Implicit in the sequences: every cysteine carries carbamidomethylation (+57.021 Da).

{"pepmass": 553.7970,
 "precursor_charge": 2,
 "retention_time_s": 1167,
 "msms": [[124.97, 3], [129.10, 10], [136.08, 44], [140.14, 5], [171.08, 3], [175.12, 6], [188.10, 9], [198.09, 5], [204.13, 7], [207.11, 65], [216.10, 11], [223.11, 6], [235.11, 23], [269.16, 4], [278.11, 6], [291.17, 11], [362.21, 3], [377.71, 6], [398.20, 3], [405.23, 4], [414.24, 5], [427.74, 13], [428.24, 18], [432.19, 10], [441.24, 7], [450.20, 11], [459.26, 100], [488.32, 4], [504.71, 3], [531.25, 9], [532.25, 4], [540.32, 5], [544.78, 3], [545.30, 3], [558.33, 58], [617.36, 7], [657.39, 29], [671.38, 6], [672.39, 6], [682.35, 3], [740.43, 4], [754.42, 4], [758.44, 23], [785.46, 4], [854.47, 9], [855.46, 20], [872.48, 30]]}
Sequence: AYNTVVPASGK
Probability correct: 0.99
Close rivals: -
Theoretical neutral mass: 1105.5768 Da; Precursor error: +2.4 ppm; Matched intensity: 83%; Backbone bonds with an ion: 7 of 10
Matched peaks: 204.13 is y2, 291.17 is y3, 459.26 is y5, 558.33 is y6, 657.39 is y7, 758.44 is y8, 872.48 is y9, 235.11 is b2, 450.20 is b4, 129.10 is y1-H2O, 441.24 is y5-H2O, 540.32 is y6-H2O, 740.43 is y8-H2O, 854.47 is y9-H2O, 855.46 is y9-NH3, 427.74 is y9-H2O++, 432.19 is b4-H2O, 531.25 is b5-H2O, 207.11 is a2, 188.10 is internal NT-CO, 198.09 is internal NT-H2O, 216.10 is internal NT, 278.11 is internal YN, 414.24 is internal NTVV, 136.08 is imm(Y)

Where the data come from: The proteins had been digested by trypsin. Setup: LTQ Orbitrap Elite, HCD.